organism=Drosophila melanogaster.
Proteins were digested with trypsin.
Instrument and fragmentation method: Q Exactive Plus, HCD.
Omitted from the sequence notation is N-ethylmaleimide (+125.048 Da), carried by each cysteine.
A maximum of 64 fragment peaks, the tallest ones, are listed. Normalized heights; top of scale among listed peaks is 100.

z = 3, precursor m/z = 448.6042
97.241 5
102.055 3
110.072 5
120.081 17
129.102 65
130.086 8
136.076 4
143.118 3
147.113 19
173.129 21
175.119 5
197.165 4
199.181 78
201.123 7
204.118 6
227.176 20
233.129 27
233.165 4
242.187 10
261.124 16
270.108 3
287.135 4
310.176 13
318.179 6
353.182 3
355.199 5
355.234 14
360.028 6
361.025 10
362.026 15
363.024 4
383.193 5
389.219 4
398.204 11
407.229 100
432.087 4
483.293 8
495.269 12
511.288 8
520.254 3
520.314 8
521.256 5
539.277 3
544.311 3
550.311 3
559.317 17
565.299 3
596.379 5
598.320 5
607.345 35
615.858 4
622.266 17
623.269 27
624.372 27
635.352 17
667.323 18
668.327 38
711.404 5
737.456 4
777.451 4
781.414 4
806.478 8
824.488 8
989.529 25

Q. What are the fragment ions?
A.
* 147.113 = y1+ +K
* 310.176 = y2+ +Y
* 407.229 = y3+ +P
* 204.118 = y3++
* 520.314 = y4+ +I
* 607.345 = y5+ +S
* 777.451 = y7+ +GI
* 989.529 = y9+ +PD
* 495.269 = y9++
* 559.317 = y10++ +K
* 615.858 = y11++ +L
* 227.176 = b2+ +LL
* 624.372 = b6+
* 737.456 = b7+ +I
* 824.488 = b8+ +S
* 129.102 = y1-H2O+
* 130.086 = y1-NH3+
* 389.219 = y3-H2O+
* 550.311 = y10-H2O++
* 806.478 = b8-H2O+
* 199.181 = a2+
* 596.379 = a6+
* 173.129 = internal IS-CO
* 201.123 = internal IS
* 233.129 = internal PY-CO
* 242.187 = internal LK
* 261.124 = internal PY
* 270.108 = internal PDG
* 383.193 = internal PDGI
* 398.204 = internal KPDG
* 136.076 = imm Y

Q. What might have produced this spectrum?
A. LLKPDGISIPYK (99%)

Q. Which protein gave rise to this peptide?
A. Protein arginine N-methyltransferase 5 (csul, Q9U6Y9), residues 433 to 444 (shared; other genes: 1).